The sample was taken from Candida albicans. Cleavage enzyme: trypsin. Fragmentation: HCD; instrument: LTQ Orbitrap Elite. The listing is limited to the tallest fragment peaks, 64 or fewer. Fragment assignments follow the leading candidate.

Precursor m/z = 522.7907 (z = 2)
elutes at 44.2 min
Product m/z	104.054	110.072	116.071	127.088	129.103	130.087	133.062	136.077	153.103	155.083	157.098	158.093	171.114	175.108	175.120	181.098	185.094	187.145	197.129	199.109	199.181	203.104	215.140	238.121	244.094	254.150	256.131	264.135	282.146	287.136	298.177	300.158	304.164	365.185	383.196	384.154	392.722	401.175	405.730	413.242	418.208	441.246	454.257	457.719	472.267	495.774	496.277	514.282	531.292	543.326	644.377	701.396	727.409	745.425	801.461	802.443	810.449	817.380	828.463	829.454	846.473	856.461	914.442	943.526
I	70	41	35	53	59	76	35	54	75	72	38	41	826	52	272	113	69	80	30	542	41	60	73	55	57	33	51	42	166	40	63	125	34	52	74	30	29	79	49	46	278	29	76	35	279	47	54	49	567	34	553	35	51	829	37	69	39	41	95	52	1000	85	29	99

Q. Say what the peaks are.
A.
* 175.120 = y1
* 304.164 = y2
* 418.208 = y3
* 531.292 = y4
* 644.377 = y5
* 745.425 = y6
* 846.473 = y7
* 943.526 = y8
* 472.267 = y8++
* 199.109 = b2
* 300.158 = b3
* 158.093 = y1-NH3
* 287.136 = y2-NH3
* 727.409 = y6-H2O
* 828.463 = y7-H2O
* 829.454 = y7-NH3
* 181.098 = b2-H2O
* 282.146 = b3-H2O
* 383.196 = b4-H2O
* 496.277 = b5-H2O
* 171.114 = a2
* 175.108 = TT-CO internal
* 185.094 = TT-H2O internal
* 187.145 = TL-CO internal
* 197.129 = TL-H2O internal
* 203.104 = TT internal
* 215.140 = TL internal
* 244.094 = NE internal
* 413.242 = PTTL internal

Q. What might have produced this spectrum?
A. TPTTLINER
P(correct): 99%
Not ruled out: none

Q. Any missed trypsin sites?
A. No missed sites.

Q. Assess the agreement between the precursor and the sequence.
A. The theoretical m/z is 522.7878, which gives an error of +5.5 ppm.